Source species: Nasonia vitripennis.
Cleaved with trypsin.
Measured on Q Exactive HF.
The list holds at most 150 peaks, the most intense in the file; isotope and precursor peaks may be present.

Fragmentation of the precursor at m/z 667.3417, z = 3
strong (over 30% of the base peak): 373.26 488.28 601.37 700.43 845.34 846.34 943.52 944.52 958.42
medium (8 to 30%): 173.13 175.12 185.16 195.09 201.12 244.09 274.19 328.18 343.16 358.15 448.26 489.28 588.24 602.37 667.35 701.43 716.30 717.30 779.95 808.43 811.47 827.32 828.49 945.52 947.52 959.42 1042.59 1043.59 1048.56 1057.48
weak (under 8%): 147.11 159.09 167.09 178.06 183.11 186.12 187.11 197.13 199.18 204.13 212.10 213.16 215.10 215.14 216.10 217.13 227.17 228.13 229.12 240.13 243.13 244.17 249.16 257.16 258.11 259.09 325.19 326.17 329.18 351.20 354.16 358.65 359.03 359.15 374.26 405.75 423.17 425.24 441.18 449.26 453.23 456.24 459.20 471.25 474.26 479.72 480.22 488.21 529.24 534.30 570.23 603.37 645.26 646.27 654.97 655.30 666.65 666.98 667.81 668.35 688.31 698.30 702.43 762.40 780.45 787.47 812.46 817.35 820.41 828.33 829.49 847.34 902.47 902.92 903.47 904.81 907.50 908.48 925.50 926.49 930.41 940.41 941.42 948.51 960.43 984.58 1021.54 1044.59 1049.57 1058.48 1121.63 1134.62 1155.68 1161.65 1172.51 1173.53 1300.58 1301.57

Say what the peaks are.
175.12 → y1 +R
274.19 → y2 +V
373.26 → y3 +V
488.28 → y4 +D
601.37 → y5 +L
700.43 → y6 +V
828.49 → y7 +Q
943.52 → y8 +D
1042.59 → y9 +V
195.09 → b2 +GH
358.15 → b3 +Y
459.20 → b4 +T
588.24 → b5 +E
645.26 → b6 +G
716.30 → b7 +A
845.34 → b8 +E
423.17 → b8++
958.42 → b9 +I
479.72 → b9++
529.24 → b10++ +V
1172.51 → b11 +D
1300.58 → b12 +Q
257.16 → y2-NH3
471.25 → y4-NH3
811.47 → y7-NH3
405.75 → y7-H2O++
925.50 → y8-H2O
926.49 → y8-NH3
762.40 → y14-H2O++
441.18 → b4-H2O
570.23 → b5-H2O
940.41 → b9-H2O
167.09 → a2
688.31 → a7
817.35 → a8
185.16 → int IV-CO
187.11 → int VD-CO
201.12 → int LD-CO
213.16 → int IV
215.10 → int VD
215.14 → int EI-CO
216.10 → int DQ-CO
228.13 → int QV
229.12 → int LD
243.13 → int EI
244.09 → int DQ
258.11 → int EGA
328.18 → int IVD
343.16 → int VDQ
359.15 → int TEGA
374.26 → y3 iso1
480.22 → b9++ iso1
489.28 → y4 iso1
602.37 → y5 iso1
603.37 → y5 iso2
646.27 → b6 iso1
701.43 → y6 iso1
717.30 → b7 iso1
829.49 → y7 iso1
846.34 → b8 iso1
847.34 → b8 iso2
944.52 → y8 iso1
945.52 → y8 iso2
959.42 → b9 iso1
960.43 → b9 iso2
1043.59 → y9 iso1
1173.53 → b11 iso1
1301.57 → b12 iso1

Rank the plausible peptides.
#1 GHYTEGAEIVDQVLDVVR: 0.99